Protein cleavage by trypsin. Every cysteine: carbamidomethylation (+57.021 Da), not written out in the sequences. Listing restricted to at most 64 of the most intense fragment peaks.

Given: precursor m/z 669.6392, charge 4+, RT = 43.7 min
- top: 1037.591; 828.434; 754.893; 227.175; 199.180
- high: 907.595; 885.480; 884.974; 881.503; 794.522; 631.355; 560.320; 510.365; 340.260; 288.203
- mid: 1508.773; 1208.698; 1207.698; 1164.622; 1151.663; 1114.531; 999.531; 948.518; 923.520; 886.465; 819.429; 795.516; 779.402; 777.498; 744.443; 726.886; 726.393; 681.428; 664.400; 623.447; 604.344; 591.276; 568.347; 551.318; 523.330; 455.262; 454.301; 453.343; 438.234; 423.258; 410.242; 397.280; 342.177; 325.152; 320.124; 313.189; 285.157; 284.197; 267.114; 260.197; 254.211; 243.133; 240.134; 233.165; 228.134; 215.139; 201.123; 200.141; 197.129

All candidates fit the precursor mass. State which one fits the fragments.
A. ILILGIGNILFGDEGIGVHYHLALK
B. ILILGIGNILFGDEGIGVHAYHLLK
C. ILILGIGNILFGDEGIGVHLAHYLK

It's C: ILILGIGNILFGDEGIGVHLAHYLK. Matched b and y ions per candidate: 18 for A, 18 for B and 21 for C.

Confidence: confident, 99%
Ions assigned:
- a2, 199.180
- NI-CO internal, 200.141
- b2, 227.175
- NI internal, 228.134
- y2, 260.197
- ILG internal, 284.197
- IGN internal, 285.157
- FGD internal, 320.124
- b3, 340.260
- GIGN internal, 342.177
- LILG internal, 397.280
- y3, 423.258
- b4, 453.343
- b5, 510.365
- y4, 560.320
- y11²⁺, 604.344
- b6, 623.447
- y5, 631.355
- y13²⁺, 726.393
- y6, 744.443
- y14²⁺, 754.893
- b8-NH3, 777.498
- b8, 794.522
- y15-H2O²⁺, 819.429
- y15²⁺, 828.434
- y7, 881.503
- y16²⁺, 884.974
- y16²⁺ isotope, 885.480
- b9, 907.595
- y9, 1037.591
- y11, 1207.698
- y11 isotope, 1208.698
- y14, 1508.773